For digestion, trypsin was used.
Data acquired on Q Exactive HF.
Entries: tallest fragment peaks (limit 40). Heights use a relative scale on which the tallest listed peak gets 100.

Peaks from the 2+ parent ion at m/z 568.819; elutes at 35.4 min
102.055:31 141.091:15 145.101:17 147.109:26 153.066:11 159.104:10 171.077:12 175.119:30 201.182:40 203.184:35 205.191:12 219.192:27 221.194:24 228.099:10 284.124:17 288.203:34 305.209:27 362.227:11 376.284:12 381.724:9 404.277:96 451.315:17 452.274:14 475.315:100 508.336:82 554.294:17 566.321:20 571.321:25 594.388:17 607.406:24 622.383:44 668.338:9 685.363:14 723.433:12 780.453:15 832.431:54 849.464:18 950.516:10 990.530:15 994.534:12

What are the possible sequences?
(+304.21)-FNPGELR (fairly confident, 95%)

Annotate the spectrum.
  102.055 immonium E
  175.119 y1
  288.203 y2
  554.294 y5-NH3
  566.321 b2
  571.321 y5
  668.338 y6-NH3
  685.363 y6

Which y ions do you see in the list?
y1, y2, y5 and y6.